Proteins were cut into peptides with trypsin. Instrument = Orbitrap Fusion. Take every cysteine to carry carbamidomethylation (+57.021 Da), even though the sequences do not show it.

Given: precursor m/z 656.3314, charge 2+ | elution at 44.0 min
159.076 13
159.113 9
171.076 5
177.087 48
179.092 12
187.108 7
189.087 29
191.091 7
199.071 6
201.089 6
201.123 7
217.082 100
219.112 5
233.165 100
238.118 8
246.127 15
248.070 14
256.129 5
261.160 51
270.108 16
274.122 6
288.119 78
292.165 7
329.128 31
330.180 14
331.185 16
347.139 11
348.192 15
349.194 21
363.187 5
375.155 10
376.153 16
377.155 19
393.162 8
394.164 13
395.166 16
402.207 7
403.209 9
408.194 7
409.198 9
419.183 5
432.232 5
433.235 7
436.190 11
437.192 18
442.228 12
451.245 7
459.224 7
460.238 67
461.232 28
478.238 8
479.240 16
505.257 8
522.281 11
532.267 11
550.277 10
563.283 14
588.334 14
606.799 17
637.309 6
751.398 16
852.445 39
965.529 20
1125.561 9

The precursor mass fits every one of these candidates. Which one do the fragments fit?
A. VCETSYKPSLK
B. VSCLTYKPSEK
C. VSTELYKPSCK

B = VSCLTYKPSEK.

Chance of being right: 99%
Fragment assignments: a2+ 159.113; b2+ 187.108; b3-H2O+ 329.128; b3+ 347.139; y3+ 363.187; y4-H2O+ 442.228; y4+ 460.238; y9++ 563.283; y5+ 588.334; y10++ 606.799; y6+ 751.398; y8+ 965.529; y9+ 1125.561